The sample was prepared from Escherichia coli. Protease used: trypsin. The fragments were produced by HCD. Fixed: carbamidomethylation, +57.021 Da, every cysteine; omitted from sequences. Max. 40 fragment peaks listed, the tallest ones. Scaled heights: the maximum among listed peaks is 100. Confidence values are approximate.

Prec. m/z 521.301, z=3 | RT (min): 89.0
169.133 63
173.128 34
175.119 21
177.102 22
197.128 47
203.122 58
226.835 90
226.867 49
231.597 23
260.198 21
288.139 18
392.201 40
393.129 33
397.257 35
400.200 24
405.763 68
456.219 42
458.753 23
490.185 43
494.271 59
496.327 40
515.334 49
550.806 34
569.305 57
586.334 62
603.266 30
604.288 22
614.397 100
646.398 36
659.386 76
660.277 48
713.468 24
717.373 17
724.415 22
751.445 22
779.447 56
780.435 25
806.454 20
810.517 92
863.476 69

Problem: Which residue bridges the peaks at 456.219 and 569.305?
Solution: Peak-to-peak difference 113.086; matches leucine or isoleucine (L/I), residue mass 113.084.

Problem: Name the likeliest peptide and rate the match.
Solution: {"SRPDIPLHALAMLK": "99%"}

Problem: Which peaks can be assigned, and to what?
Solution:
260.198  y2
456.219  b4
458.753  b8 2+
494.271  b9 2+
550.806  b10 2+
569.305  b5
586.334  b11 2+
646.398  y6
751.445  a7
779.447  b7